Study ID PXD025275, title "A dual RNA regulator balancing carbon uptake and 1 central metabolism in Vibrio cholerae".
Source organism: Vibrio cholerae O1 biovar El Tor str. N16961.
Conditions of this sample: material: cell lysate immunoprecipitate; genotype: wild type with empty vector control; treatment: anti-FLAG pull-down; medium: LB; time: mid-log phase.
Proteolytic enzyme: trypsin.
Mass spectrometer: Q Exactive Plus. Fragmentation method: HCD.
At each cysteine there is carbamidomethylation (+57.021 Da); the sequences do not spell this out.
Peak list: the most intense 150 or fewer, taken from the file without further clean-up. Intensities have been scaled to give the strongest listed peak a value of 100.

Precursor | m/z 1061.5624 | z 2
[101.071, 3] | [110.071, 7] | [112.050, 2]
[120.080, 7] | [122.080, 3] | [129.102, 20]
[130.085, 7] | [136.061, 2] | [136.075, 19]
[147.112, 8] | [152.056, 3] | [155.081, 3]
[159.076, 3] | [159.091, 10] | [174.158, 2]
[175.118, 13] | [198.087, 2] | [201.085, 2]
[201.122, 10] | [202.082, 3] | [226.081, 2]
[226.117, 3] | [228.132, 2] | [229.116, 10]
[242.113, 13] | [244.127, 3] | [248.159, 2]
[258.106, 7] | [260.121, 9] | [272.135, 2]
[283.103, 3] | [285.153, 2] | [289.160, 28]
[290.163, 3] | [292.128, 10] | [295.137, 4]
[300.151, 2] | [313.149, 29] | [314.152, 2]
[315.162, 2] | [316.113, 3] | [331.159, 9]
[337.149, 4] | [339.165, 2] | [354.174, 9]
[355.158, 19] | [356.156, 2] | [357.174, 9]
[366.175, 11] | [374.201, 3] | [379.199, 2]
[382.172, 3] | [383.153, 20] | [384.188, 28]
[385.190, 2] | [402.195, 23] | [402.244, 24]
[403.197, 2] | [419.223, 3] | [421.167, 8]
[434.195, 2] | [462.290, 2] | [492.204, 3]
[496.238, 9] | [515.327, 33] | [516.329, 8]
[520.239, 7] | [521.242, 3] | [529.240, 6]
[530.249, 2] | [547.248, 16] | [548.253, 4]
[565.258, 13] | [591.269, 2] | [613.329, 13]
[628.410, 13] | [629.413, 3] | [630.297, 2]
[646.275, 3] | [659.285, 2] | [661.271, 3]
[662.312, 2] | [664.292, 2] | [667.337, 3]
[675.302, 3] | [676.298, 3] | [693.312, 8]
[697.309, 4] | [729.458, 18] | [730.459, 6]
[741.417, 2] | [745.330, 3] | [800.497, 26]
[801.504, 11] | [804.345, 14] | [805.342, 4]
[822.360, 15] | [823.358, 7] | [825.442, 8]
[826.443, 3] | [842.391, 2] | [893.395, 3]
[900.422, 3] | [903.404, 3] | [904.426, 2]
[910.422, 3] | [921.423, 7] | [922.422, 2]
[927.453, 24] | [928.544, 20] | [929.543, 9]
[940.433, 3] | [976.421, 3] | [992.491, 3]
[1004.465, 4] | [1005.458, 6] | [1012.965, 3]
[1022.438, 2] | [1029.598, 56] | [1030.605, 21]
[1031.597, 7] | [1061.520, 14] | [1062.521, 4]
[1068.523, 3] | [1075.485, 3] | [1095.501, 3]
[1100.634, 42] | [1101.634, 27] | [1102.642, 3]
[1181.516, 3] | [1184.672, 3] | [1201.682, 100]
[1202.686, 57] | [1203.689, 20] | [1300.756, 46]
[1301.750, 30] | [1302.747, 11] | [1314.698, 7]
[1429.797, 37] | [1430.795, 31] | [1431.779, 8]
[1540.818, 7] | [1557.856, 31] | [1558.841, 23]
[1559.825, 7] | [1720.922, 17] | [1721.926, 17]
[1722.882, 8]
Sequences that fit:
* SATAAYQEVTATQATLLINR, very strong
Calculated mass: 2121.1066 Da | Mass error: +1.7 ppm | Intensity explained: 74% | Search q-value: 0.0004 | Source protein: Rhodanese domain-containing protein (VC_2654, Q9KNS7) | Organism: Vibrio cholerae | Residues the ladder does not order: S1-A2
Fragment ions:
  175.12 y1
  289.16 y2
  402.24 y3
  515.33 y4
  628.41 y5
  729.46 y6
  800.50 y7
  928.54 y8
  1029.60 y9
  1100.63 y10
  1201.68 y11
  1300.76 y12
  1429.80 y13
  1557.86 y14
  1720.92 y15
  159.08 b2
  260.12 b3
  331.16 b4
  402.20 b5
  565.26 b6
  693.31 b7
  822.36 b8
  921.42 b9
  272.14 y2-NH3
  1540.82 y14-NH3
  242.11 b3-H2O
  313.15 b4-H2O
  384.19 b5-H2O
  547.25 b6-H2O
  675.30 b7-H2O
  804.35 b8-H2O
  903.40 b9-H2O
  1004.47 b10-H2O
  1005.46 b10-NH3
  374.20 a5
  201.12 internal-VT
  226.12 internal-ATA-H2O
  228.13 internal-IN
  229.12 internal-EV
  244.13 internal-ATA
  258.11 internal-QE
  292.13 internal-YQ
  315.16 internal-ATAA
  339.17 internal-QEV-H2O
  357.17 internal-QEV
  421.17 internal-YQE
  492.20 internal-AYQE
  520.24 internal-YQEV
  101.07 imm. Q
  136.08 imm. Y
  290.16 y2 isotope
  314.15 b4-H2O isotope
  385.19 b5-H2O isotope
  403.20 b5 isotope
  516.33 y4 isotope
  521.24 internal-YQEV isotope
  548.25 b6-H2O isotope
  629.41 y5 isotope
  730.46 y6 isotope
  801.50 y7 isotope
  805.34 b8-H2O isotope
  823.36 b8 isotope
  922.42 b9 isotope
  929.54 y8 isotope
  1030.61 y9 isotope
  1101.63 y10 isotope
  1102.64 y10 2nd isotope
  1202.69 y11 isotope
  1203.69 y11 2nd isotope
  1301.75 y12 isotope
  1302.75 y12 2nd isotope
  1430.80 y13 isotope
  1721.93 y15 isotope